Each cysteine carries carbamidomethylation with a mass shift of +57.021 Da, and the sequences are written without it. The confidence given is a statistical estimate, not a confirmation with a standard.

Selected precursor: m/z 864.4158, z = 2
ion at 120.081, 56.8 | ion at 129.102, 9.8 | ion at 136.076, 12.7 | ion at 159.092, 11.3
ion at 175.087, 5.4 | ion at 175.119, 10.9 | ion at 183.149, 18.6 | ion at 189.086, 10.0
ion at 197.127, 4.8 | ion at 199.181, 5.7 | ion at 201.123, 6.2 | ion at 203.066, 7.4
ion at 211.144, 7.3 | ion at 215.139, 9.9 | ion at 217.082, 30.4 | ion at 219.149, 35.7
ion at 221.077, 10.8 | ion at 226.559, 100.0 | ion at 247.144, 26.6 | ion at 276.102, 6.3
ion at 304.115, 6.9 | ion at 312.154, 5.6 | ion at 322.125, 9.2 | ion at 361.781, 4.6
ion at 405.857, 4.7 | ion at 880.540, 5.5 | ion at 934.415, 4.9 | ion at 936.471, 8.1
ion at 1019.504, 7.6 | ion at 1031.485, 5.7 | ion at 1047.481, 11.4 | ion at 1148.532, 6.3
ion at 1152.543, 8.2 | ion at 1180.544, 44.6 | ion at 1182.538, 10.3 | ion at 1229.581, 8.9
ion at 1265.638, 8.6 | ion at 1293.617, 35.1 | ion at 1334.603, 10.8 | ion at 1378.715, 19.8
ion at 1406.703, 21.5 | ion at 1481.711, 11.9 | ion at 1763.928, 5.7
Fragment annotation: 120.081 = immonium F | 159.092 = immonium W | 189.086 = int. TD-CO | 197.127 = int. IT-H2O | 203.066 = y2-H2O | 215.139 = int. IT | 217.082 = int. TD | 219.149 = a2 | 221.077 = y2 | 247.144 = b2 | 304.115 = y3-H2O | 322.125 = y3 | 936.471 = b7 | 1019.504 = y9 | 1148.532 = y10 | 1152.543 = a9 | 1180.544 = b9 | 1265.638 = a10 | 1293.617 = b10 | 1334.603 = y11 | 1378.715 = a11 | 1406.703 = b11 | 1481.711 = y12
Matches:
1. FVFWEARDEIITDS (prob. 99%)
Molecular formula: C80H114N18O25
Explained intensity: 62%
Bonds covered: 9 of 13
Taxon: Fervidobacterium pennivorans
Termini: one end was not made by the enzyme

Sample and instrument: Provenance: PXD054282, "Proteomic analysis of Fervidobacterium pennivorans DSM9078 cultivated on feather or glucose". The sample originates from Fervidobacterium pennivorans DSM 9078. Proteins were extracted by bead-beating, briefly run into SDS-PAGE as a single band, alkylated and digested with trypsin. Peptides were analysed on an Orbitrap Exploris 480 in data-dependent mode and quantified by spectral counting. The sample: strain: DSM 9078; genome: CP003260. Digestion: trypsin. Spectra were acquired on Orbitrap Exploris 480.